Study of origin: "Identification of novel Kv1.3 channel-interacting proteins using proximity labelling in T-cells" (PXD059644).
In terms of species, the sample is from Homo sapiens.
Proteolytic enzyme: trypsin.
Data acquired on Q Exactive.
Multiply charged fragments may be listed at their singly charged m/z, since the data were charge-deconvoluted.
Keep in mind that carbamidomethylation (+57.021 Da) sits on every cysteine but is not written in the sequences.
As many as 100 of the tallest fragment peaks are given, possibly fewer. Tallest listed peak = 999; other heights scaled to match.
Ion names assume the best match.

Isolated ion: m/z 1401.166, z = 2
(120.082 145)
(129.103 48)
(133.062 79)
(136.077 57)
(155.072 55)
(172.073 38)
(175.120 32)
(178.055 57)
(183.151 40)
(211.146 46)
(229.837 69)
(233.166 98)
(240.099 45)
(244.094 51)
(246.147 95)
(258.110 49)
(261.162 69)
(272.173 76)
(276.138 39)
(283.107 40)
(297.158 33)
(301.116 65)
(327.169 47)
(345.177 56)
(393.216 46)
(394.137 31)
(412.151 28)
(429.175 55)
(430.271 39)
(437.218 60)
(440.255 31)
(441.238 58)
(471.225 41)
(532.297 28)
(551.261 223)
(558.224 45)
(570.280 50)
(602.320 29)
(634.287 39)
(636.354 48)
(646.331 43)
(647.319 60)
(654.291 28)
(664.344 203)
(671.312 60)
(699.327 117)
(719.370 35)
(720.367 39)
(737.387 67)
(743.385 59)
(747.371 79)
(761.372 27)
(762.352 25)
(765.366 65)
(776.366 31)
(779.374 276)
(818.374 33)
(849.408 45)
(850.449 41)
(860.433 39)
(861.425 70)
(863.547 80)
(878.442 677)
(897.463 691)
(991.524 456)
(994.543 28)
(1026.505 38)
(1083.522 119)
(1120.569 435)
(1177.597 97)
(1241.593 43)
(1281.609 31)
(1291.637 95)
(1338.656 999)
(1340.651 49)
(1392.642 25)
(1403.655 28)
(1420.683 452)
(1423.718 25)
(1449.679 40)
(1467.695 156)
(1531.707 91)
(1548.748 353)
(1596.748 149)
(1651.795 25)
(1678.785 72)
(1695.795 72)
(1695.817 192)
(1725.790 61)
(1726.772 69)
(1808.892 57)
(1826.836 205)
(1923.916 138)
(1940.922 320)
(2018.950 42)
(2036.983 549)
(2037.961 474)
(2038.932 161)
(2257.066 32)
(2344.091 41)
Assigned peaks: 175.120 y1; 272.173 y2; 532.297 y4; 646.331 y6; 743.385 y7; 897.463 y9; 1026.505 y10; 1083.522 y11; 1241.593 y13; 1338.656 y14; 1467.695 y15; 1596.748 y16; 1725.790 y17; 1826.836 y18; 2036.983 y20; 2257.066 y22; 2344.091 y23; 345.177 b4; 602.320 b7; 765.366 b8; 1449.679 y15-H2O; 2018.950 y20-H2O; 327.169 b4-H2O; 440.255 b5-H2O; 747.371 b8-H2O; 737.387 a8; 1392.642 precursor-NH3++; 441.238 int. PLTE; 570.280 int. PLTEE; 699.327 int. PLTEEE; 136.077 Y immonium
Putative peptide: SSLGLSGYPLTEEEPGTGEPGPGGPYPR
P(correct): 99%
PTMs: none
Explained intensity: 36%
Bonds covered: 19 of 27
Protein: EF-hand calcium-binding domain-containing protein 4B (CRACR2A, Q9BSW2)
Neutral mass: 2800.317 Da